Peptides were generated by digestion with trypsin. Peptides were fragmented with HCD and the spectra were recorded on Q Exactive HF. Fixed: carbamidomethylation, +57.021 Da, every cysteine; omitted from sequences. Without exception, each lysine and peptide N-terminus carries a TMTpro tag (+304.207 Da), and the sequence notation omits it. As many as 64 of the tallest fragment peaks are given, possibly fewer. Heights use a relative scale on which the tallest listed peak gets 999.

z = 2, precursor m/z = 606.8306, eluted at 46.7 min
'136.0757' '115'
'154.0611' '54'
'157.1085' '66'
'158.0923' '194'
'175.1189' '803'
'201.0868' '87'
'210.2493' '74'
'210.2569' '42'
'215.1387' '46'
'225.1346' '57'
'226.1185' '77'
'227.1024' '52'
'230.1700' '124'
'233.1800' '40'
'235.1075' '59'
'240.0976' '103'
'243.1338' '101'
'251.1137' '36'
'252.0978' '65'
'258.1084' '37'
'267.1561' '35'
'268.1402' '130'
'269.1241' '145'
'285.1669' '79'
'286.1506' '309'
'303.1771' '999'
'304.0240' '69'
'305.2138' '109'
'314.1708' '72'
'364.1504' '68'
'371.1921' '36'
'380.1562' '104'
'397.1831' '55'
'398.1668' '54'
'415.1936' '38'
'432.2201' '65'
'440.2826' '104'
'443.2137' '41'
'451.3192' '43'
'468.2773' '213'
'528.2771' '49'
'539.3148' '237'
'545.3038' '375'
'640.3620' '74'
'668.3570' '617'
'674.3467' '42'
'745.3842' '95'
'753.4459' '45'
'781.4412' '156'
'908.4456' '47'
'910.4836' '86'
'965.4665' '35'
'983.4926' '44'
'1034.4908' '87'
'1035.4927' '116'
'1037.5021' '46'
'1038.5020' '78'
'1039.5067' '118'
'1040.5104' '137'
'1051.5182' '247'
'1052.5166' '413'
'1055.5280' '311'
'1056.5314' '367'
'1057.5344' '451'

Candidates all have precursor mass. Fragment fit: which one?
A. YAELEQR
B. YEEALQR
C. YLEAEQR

Candidate A. Ion types: b and y; matched: 11 for A, 5 for B and 7 for C.

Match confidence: very high
What each peak is:
303.1771  y2
175.1189  y1
668.3570  b3
545.3038  y4
286.1506  y2-NH3
539.3148  b2
468.2773  b1
158.0923  y1-NH3
781.4412  b4
136.0757  immonium Y
305.2138  cleaved tag
440.2826  a1
240.0976  internal-EQ-H2O
243.1338  internal-EL
745.3842  y6
201.0868  internal-AE
910.4836  b5
285.1669  y2-H2O
640.3620  a3
314.1708  internal-AEL
157.1085  y1-H2O
432.2201  y3
528.2771  y4-NH3
215.1387  internal-EL-CO
753.4459  a4
674.3467  y5
443.2137  internal-AELE
415.1936  y3-NH3
258.1084  internal-EQ
371.1921  internal-LEQ